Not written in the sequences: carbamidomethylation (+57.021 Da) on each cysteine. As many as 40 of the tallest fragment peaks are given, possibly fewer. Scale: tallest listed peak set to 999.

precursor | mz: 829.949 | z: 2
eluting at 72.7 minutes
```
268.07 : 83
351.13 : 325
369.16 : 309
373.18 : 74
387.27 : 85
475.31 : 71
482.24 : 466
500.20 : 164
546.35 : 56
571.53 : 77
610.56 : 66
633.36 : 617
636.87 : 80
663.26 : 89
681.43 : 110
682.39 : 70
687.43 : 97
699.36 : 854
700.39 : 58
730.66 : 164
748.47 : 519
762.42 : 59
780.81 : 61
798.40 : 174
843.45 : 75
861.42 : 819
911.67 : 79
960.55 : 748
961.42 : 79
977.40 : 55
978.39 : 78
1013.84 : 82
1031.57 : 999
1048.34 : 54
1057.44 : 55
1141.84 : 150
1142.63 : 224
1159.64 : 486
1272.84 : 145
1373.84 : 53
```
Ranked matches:
#1 [Formyl]-GLSTLQAVLDSAAEKK [85%]
#2 something else [15%]
Intensity explained: 84% | Bonds covered: 10 of 15 | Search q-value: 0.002 | Measured neutral mass: 1657.883 Da | Residues the ladder does not order: G1-S3, A13-K16
Identified fragments:
1031.57 → y(10)
699.36 → b(7)
861.42 → y(8)
960.55 → y(9)
633.36 → y(6)
748.47 → y(7)
1159.64 → y(11)
482.24 → b(5)-H2O
369.16 → b(4)-H2O
1142.63 → y(11)-NH3
798.40 → b(8)
500.20 → b(5)
1272.84 → y(12)
681.43 → b(7)-H2O
687.43 → y(13)^2
387.27 → b(4) or y(3)-NH3
268.07 → b(3)-H2O
636.87 → y(12)^2
961.42 → y(9) 13C
911.67 → b(9)
571.53 → y(11)-H2O^2
843.45 → y(8)-H2O
475.31 → y(4)
700.39 → b(7) 13C
546.35 → y(5)
1373.84 → y(13)

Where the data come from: Organisms in this study: Mus musculus and Rattus norvegicus. Sample details: method: Orbitrap Elite, nanoLC-MS/MS, CID top-10, positive; genotype: wild type; treatment: affinity purification with anti-GluA1-4 antibody mix. The digest was prepared with trypsin. Peptides were fragmented with CID. Fragment masses are of low resolution, good to about 0.5 m/z.